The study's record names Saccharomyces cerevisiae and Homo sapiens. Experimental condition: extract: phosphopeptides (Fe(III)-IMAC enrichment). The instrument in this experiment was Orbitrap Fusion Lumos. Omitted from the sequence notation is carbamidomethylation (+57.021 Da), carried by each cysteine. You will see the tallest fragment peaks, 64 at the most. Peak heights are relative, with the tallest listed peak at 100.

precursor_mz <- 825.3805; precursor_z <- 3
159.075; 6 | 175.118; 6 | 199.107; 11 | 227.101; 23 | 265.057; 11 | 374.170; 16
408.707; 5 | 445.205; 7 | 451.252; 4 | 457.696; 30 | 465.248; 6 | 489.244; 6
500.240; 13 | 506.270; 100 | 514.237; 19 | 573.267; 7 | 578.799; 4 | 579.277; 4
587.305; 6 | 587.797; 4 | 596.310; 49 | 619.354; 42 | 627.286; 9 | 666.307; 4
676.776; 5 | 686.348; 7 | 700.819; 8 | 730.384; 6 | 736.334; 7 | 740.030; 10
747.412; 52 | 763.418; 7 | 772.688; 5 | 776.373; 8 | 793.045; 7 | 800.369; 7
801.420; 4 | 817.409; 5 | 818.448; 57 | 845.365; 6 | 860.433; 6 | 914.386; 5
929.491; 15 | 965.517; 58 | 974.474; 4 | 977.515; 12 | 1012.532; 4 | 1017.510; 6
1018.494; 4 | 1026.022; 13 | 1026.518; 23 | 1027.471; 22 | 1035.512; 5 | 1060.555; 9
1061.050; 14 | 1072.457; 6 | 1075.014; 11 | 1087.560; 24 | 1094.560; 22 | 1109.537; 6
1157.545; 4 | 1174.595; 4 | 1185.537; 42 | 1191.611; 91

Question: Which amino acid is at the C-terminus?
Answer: R, that is, arginine.

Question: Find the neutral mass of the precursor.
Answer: Mass (neutral) 2473.120 Da, computed as (m/z − 1.00728) × 3.

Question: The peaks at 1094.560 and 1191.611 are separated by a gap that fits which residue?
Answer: They sit 97.051 apart, and that matches proline (P) (residue mass 97.053).

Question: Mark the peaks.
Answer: b2 159.075, y1 175.118, internal PE-CO 199.107, internal PE 227.101, internal PS[+79.9663] 265.057, internal PEF 374.170, internal PEFA 445.205, y4-NH3 489.244, y4 506.270, internal PEFAQ 573.267, y10-H2O++ 587.305, y10-NH3++ 587.797, y10++ 596.310, y5 619.354, internal PEFAQL 686.348, y6-NH3 730.384, y6 747.412, y19+++ 772.688, y7-NH3 801.420, y7 818.448, y8 965.517, y17-H3PO4++ 977.515, b10-H3PO4 1072.457, y9 1094.560, y19-H3PO4++ 1109.537, y10-NH3 1174.595, b11-H3PO4 1185.537, y10 1191.611

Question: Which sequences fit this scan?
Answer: SAPS[+79.9663]PVRNNS[+79.9663]LPEFAQLPSFR (prob. 0.95)